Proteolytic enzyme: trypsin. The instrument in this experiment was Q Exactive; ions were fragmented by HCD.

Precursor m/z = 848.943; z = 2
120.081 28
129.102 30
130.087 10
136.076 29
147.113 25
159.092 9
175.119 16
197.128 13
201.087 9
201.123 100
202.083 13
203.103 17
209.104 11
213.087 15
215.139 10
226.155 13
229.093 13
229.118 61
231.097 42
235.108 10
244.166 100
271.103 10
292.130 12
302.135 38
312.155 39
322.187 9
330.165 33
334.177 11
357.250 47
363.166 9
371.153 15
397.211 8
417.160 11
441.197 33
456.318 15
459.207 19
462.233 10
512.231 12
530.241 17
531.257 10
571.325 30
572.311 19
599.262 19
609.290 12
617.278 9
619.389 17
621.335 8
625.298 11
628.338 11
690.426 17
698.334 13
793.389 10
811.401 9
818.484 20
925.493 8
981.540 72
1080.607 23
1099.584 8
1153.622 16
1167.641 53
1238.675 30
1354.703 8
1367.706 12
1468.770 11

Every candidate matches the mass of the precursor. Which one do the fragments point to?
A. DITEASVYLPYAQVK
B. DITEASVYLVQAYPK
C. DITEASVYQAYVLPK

C, peptide DITEASVYQAYVLPK. For the b and y ions, the match counts are 13 for A, 14 for B and 18 for C.

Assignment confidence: very strong
Ions assigned: 147.113 y1+ | 244.166 y2+ | 357.250 y3+ | 456.318 y4+ | 619.389 y5+ | 690.426 y6+ | 818.484 y7+ | 981.540 y8+ | 1080.607 y9+ | 1167.641 y10+ | 1238.675 y11+ | 1367.706 y12+ | 1468.770 y13+ | 229.118 b2+ | 330.165 b3+ | 459.207 b4+ | 530.241 b5+ | 617.278 b6+ | 129.102 y1-H2O+ | 130.087 y1-NH3+ | 226.155 y2-H2O+ | 312.155 b3-H2O+ | 441.197 b4-H2O+ | 512.231 b5-H2O+ | 599.262 b6-H2O+ | 698.334 b7-H2O+ | 201.123 a2+ | 197.128 int. IT-H2O | 201.087 int. EA | 203.103 int. TE-CO | 213.087 int. TE-H2O | 215.139 int. IT | 231.097 int. TE | 235.108 int. AY | 292.130 int. YQ | 302.135 int. TEA | 334.177 int. AYV | 363.166 int. YQA | 462.233 int. VYQA | 136.076 imm(Y)